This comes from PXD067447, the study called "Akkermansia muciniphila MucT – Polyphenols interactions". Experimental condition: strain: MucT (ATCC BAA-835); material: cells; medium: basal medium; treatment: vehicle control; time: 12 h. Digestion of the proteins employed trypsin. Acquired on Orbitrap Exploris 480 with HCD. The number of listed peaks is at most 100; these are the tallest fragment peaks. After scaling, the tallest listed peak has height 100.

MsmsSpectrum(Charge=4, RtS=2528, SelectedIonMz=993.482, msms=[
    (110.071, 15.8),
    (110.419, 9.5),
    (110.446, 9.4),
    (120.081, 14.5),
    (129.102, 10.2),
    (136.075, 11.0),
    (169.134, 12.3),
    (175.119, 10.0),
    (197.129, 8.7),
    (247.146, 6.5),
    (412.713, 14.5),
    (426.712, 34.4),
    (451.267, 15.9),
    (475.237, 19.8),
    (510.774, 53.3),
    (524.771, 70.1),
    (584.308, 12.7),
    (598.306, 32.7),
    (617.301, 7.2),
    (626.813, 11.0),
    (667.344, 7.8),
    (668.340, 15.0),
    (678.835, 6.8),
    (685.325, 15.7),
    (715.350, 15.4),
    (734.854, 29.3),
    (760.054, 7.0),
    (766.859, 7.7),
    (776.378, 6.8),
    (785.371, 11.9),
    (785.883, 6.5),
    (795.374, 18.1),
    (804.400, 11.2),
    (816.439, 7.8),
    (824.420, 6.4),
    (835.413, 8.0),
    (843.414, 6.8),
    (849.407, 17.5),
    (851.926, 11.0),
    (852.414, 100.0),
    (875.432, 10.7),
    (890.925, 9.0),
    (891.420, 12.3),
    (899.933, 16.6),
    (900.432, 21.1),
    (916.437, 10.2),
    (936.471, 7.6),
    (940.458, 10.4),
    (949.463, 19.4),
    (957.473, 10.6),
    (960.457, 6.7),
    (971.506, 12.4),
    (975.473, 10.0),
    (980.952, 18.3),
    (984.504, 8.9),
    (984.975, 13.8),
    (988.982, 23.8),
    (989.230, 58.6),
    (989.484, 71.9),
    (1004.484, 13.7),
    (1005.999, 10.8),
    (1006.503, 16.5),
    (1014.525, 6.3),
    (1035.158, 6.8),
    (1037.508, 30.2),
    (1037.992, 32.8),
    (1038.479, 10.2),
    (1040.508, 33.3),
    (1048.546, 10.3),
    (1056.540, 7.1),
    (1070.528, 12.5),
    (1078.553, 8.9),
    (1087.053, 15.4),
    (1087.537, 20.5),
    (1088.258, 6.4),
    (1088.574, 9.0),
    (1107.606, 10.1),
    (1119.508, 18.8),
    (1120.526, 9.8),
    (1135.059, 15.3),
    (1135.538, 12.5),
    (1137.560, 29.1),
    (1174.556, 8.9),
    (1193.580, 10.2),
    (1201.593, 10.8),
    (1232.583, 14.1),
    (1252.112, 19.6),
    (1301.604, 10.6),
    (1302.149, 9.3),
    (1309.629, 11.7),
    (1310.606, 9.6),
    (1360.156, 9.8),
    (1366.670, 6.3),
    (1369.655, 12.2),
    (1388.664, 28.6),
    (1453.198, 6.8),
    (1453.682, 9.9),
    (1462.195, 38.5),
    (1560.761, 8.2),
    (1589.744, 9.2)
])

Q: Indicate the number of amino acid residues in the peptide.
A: It contains 34 residues.

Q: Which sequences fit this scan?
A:
1. MIERGQHPVFGTDTQTVLEEIGYHLDEAHTDLYR (0.99)

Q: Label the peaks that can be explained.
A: imm H (110.07) | imm F (120.08) | imm Y (136.08) | internal PV-CO (169.13) | y1 (175.12) | internal PV (197.13) | internal VF (247.15) | b7++ (426.71) | y3 (451.27) | b8++ (475.24) | b9++ (524.77) | b10++ (598.31) | b11++ (626.81) | y5 (667.34) | b12-H2O++ (668.34) | y11++ (685.33) | b6 (715.35) | b13++ (734.85) | y12++ (766.86) | b14-H2O++ (776.38) | b14++ (785.37) | y13++ (795.37) | y6 (804.40) | a7 (824.42) | y14-NH3++ (843.41) | b15++ (849.41) | y14++ (851.93) | b7 (852.41) | y7 (875.43) | b16-H2O++ (890.93) | b16-NH3++ (891.42) | b16++ (899.93) | b16++ 13C (900.43) | y15++ (916.44) | b17-H2O++ (940.46) | b8 (949.46) | y16++ (980.95) | p-H2O++++ (988.98) | p-NH3++++ (989.23) | p-NH3++++ 13C (989.48) | y8 (1004.48) | b18++ (1006.00) | b18++ 13C (1006.50) | y17++ (1037.51) | y27+++ (1040.51) | b9 (1048.55) | b19++ (1070.53) | y18++ (1087.05) | y9 (1119.51) | b20++ (1135.06) | y19++ (1137.56) | y20++ (1201.59) | y10 (1232.58) | y21++ (1252.11) | y22++ (1309.63) | y23++ (1360.16) | y11 (1369.66) | y24++ (1388.66) | y25-H2O++ (1453.20) | y25-NH3++ (1453.68) | y25++ (1462.20) | y13 (1589.74)

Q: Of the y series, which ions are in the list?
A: y1, y3, y5, y6, y7, y8, y9, y10, y11, y12, y13, y14, y15, y16, y17, y18, y19, y20, y21, y22, y23, y24, y25 and y27.